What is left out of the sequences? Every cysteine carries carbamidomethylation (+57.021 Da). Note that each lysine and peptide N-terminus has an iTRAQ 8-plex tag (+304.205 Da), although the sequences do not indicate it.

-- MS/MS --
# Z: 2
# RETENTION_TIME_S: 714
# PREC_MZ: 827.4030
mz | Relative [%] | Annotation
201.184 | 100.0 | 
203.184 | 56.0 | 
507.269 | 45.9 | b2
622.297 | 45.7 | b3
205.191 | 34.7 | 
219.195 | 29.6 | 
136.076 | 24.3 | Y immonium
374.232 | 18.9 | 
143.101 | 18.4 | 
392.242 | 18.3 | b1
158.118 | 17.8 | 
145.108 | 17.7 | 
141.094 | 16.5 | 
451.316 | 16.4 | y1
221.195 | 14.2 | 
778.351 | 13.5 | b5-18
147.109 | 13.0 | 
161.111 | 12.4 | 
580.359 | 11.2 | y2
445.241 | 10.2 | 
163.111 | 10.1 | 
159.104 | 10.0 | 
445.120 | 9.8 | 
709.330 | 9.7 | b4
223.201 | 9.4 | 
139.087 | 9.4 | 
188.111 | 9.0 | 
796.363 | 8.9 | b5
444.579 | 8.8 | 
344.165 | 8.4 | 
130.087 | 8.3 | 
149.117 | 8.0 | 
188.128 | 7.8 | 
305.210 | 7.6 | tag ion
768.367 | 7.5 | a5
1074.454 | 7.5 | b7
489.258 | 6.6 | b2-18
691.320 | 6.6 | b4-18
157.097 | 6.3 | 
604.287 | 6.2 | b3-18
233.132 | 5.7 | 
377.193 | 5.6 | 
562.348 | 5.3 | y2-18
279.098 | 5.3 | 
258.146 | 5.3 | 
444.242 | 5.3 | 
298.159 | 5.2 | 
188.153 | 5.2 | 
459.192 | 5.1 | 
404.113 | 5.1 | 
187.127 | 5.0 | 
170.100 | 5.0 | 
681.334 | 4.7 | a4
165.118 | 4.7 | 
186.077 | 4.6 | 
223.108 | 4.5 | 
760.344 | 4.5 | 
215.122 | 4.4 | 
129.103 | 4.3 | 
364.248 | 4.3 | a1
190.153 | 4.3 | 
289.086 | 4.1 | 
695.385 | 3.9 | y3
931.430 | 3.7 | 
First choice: SDDSSYDEK, 99%
Intensity explained: 31% | Bond coverage: 8 of 8 | Protein: Serine--tRNA ligase, cytoplasmic (Sars1, Q6P799) | Position in protein: 258-266 | Stretches of unproven order: none

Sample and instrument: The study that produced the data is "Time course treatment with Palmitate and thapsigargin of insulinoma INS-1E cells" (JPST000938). The sample comes from Rattus rattus. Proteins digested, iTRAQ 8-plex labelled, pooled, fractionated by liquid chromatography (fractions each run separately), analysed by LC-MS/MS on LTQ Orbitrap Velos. Conditions of this sample: material: INS-1E insulinoma cells; strain: INS-1E. Digested with trypsin. The spectra come from LTQ Orbitrap Velos, and fragmentation was by HCD.